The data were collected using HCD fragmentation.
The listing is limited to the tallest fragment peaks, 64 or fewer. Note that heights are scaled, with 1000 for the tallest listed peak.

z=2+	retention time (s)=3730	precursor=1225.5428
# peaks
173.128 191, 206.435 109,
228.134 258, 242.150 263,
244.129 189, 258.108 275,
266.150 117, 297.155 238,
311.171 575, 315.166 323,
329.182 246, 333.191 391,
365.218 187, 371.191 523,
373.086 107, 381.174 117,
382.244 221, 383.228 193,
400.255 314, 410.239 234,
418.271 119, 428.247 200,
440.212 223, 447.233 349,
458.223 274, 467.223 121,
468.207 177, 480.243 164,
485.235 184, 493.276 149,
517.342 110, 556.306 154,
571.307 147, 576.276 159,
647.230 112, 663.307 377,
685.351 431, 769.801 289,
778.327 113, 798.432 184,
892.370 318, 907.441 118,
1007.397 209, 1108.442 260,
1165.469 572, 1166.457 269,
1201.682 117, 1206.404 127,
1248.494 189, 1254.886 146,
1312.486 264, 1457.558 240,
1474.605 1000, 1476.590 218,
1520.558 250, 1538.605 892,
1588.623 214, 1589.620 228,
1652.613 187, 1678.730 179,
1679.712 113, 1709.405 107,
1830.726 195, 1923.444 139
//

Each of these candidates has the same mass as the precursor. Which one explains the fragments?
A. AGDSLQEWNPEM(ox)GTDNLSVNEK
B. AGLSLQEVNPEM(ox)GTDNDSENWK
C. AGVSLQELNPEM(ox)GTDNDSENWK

C, that is, AGVSLQELNPEM(ox)GTDNDSENWK.

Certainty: very high
Marked peaks: y2 333.191, y3 447.233, y4 576.276, y5 663.307, y6 778.327, y7 892.370, y8 1007.397, y9 1108.442, y10 1165.469, y11 1312.486, y13 1538.605, y13^2 769.801, y14 1652.613, b3 228.134, b4 315.166, b5 428.247, b6 556.306, b7 685.351, b8 798.432, y13-64 1474.605, b4-18 297.155, b5-18 410.239, a5 400.255, internal GVS 244.129, internal SLQ-18 311.171, internal SLQ 329.182, internal LQE 371.191, internal SLQE 458.223, internal QELN 485.235, internal PEM(ox)GTD 647.230